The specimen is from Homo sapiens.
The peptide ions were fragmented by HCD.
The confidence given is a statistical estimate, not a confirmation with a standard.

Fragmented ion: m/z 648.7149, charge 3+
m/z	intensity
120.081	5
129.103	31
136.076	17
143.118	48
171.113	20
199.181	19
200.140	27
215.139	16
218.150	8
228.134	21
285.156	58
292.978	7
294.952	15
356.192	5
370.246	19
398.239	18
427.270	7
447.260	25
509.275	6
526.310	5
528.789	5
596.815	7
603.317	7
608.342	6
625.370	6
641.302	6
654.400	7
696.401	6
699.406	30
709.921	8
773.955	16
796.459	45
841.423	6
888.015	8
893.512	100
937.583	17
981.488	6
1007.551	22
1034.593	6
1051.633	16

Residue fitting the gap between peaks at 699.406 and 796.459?
The distance between the peaks is 97.053, which fits the residue mass of proline (P), 97.053.

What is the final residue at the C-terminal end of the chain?
It is lysine (K).

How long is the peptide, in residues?
19 amino acid residues.

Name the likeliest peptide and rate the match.
AVNLQVAKLNPPPEALAAK
Confidence: 0.99

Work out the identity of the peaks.
- y1-H2O, 129.10
- a2, 143.12
- b2, 171.11
- y2-H2O, 200.14
- y2, 218.15
- NL internal, 228.13
- b3, 285.16
- NLQ internal, 356.19
- a4, 370.25
- b4, 398.24
- QVAK internal, 427.27
- y9²⁺, 447.26
- b5-NH3, 509.28
- b10²⁺, 526.31
- b6-NH3, 608.34
- b6, 625.37
- b7, 696.40
- y7, 699.41
- y14²⁺, 709.92
- y15²⁺, 773.96
- y8, 796.46
- y9, 893.51
- b9, 937.58
- y10, 1007.55
- b10-NH3, 1034.59
- b10, 1051.63

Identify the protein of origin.
Secretoglobin family 1D member 4 (SCGB1D4, Q6XE38), residues 41 to 59.

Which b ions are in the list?
b2, b3, b4, b6, b7, b9 and b10.

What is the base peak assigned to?
m/z: 893.512 | Ion: y9 | Description: the last 9 residues (PPPEALAAK), charge 1+